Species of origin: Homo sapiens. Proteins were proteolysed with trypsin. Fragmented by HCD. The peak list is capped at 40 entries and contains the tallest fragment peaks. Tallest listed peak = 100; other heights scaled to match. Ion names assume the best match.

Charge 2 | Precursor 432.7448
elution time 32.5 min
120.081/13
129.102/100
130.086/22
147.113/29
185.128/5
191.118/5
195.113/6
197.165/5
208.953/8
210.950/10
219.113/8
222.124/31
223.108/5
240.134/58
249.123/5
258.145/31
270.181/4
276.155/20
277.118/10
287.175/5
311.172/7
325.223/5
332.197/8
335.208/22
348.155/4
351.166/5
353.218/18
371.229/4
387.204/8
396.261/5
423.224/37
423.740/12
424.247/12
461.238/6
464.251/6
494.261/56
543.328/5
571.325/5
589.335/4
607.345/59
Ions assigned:
y1-H2O: 129.102
y5: 607.345
b2-H2O: 240.134
y4: 494.261
y3: 423.224
b2: 258.145
y1: 147.113
y1-NH3: 130.086
y2: 276.155
b3-H2O: 353.218
immonium F: 120.081
prec-H2O 2+: 423.740
FE internal: 277.118
LAF internal: 332.197
AF internal: 219.113
LAFE internal: 461.238
AF-CO internal: 191.118
FE-CO internal: 249.123
LA internal: 185.128
b5-H2O: 571.325
b3: 371.229
AFE internal: 348.155
b5: 589.335
Best hit: EKLAFEK
Confidence: high, 99%
PTMs: none
Monoisotopic mass: 863.4753 Da
Precursor error: -0.3 ppm
Intensity explained: 78%
Bond coverage: 5 of 6
Source protein: Spermatogenesis-associated protein 24 (SPATA24, Q86W54)
Species: Homo sapiens